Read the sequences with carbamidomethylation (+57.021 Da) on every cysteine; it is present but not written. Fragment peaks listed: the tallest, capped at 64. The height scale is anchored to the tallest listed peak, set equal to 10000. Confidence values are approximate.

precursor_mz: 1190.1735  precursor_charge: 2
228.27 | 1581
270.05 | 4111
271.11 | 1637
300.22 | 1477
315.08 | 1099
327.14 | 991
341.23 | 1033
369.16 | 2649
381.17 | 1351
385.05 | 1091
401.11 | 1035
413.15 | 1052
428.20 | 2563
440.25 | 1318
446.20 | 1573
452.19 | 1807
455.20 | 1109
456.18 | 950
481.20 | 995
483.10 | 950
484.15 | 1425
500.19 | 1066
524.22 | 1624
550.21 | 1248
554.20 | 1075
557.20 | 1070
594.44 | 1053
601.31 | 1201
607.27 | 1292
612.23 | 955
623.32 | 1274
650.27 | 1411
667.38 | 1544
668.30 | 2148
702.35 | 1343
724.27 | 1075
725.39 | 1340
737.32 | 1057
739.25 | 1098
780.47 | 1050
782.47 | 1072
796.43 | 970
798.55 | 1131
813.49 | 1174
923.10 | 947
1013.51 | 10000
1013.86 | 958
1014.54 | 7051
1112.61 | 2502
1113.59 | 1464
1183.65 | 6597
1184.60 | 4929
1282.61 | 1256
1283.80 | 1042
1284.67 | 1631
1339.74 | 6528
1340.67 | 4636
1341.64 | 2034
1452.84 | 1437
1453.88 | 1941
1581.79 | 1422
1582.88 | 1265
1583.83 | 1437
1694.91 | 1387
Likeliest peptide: WTVINALELGVAVPTITAAVNAR, secure
Theoretical neutral mass: 2378.3322 Da
Intensity explained: 50%
Bond coverage: 11 of 22
From protein: 6-phosphogluconate dehydrogenase, decarboxylating (Tery_1834, Q114I4)
Position in protein: 267-289
Protein's organism: Trichodesmium erythraeum
Observed mass: 2378.332 Da
Peaks accounted for: b2-H2O 270.05; b3-H2O 369.16; b4 500.19; y6 601.31; b6-H2O 667.38; b6-NH3 668.30; y7 702.35; b7-H2O 780.47; b7 798.55; y10 1013.51; y11 1112.61; y11 13C 1113.59; y12 1183.65; y12 13C 1184.60; y13 1282.61; y13 13C 1283.80; y14 1339.74; y14 13C 1340.67; y15 1452.84; y16 1581.79; y16 13C 1582.88; y17 1694.91

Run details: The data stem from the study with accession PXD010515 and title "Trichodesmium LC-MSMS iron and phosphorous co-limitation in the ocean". Species of origin: Trichodesmium erythraeum IMS101. Recorded for this sample: strain: IMS101. Protein cleavage by trypsin. Mass spectrometer: Orbitrap Fusion. The fragment scans are low resolution (about ±0.5 m/z).